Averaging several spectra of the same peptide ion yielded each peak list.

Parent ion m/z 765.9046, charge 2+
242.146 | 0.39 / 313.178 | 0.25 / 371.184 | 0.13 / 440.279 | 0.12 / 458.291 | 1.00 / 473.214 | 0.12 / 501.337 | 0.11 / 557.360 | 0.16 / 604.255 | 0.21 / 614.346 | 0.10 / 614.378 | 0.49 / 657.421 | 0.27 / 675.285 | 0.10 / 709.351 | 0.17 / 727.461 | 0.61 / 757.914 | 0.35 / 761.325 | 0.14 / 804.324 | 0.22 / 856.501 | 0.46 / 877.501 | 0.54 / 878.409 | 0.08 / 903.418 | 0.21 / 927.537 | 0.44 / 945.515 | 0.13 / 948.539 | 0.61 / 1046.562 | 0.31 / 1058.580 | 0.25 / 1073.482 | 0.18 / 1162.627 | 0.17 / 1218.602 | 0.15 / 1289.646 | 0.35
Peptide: IQAC(+57.02)MAELGVPLTK, 99%
PTMs: carbamidomethylation on C4
Chemical formula: C66H115N17O20S2
Monoisotopic mass: 1529.7946 Da
Share of listed intensity explained: 64%
Cleavages seen: 10 of 13
Matched peaks: y4 458.291, y5 557.360, y6 614.378, y7 727.461, y8 856.501, y9 927.537, y10 1058.580, y11 1218.602, y12 1289.646, y13 2+ 709.351, b2 242.146, b3 313.178, b4 473.214, b5 604.255, b6 675.285, b7 804.324, y4-H2O 440.279, int. AELG 371.184

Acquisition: Sample species: Zea mays. How were the ions fragmented? By CID.